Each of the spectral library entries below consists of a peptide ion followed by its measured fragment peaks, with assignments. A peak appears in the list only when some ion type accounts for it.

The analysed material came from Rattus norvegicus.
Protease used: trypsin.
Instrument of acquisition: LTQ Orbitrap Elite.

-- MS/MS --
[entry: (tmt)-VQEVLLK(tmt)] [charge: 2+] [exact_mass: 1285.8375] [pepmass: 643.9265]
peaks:
- 230.1700  999 (cleaved tag)
- 258.1082  50 (int QE)
- 301.2436  323 (a1)
- 329.2385  414 (b1)
- 357.1770  60 (int QEV)
- 376.2755  463 (y1)
- 429.3021  38 (a2)
- 457.2971  236 (b2)
- 470.2603  43 (int QEVL)
- 489.3597  254 (y2)
- 558.3442  119 (a3)
- 586.3395  412 (b3)
- 602.4438  292 (y3)
- 635.4164  71 (prec-NH3 2+)
- 657.4135  77 (a4)
- 685.4080  357 (b4)
- 701.5121  213 (y4)
- 798.4922  351 (b5)
- 830.5542  166 (y5)
- 911.5762  150 (b6)
- 941.5874  44 (y6-NH3)
- 958.6133  246 (y6)
Posterior probability: 0.99

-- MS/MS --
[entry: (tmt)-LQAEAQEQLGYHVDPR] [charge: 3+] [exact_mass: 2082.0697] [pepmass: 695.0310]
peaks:
- 101.0708  84 (immonium Q)
- 102.0548  66 (immonium E)
- 110.0711  190 (immonium H)
- 136.0756  74 (immonium Y)
- 158.0923  32 (y1-NH3)
- 175.1188  176 (y1)
- 230.1701  273 (cleaved tag)
- 255.1457  40 (y2-NH3)
- 272.1717  999 (y2)
- 315.2601  44 (a1)
- 343.2541  111 (b1)
- 352.1615  80 (int HVD)
- 358.1516  32 (int GYH)
- 471.3114  64 (b2)
- 542.3512  77 (b3)
- 671.3925  167 (b4)
- 742.4302  102 (b5)
- 843.4126  52 (y7)
- 870.4850  82 (b6)
- 999.5329  71 (b7)
Posterior probability: 0.99

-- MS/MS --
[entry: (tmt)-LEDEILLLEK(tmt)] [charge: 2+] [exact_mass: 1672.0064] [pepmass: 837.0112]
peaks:
- 102.0573  131 (immonium E)
- 230.1700  999 (cleaved tag)
- 343.2546  263 (b1)
- 376.2773  288 (y1)
- 472.3005  189 (b2)
- 505.3229  246 (y2)
- 716.3730  354 (b4)
- 731.4904  155 (y4)
- 829.4617  272 (b5)
- 942.5487  230 (b6)
- 1055.6343  342 (b7)
Posterior probability: 0.99

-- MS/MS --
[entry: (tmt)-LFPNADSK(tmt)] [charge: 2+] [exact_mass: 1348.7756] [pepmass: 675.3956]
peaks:
- 212.1032  37 (int PN)
- 230.1701  999 (cleaved tag)
- 315.2593  294 (a1)
- 343.2544  628 (b1)
- 376.2758  252 (y1)
- 398.1658  37 (int PNAD)
- 430.7373  50 (y6 2+)
- 462.3286  143 (a2)
- 463.3076  420 (y2)
- 490.3230  443 (b2)
- 578.3353  81 (y3)
- 649.3735  89 (y4)
- 701.4208  38 (b4)
- 763.4168  61 (y5)
- 860.4680  539 (y6)
- 887.4829  141 (b6)
- 1007.5362  216 (y7)
Posterior probability: 0.99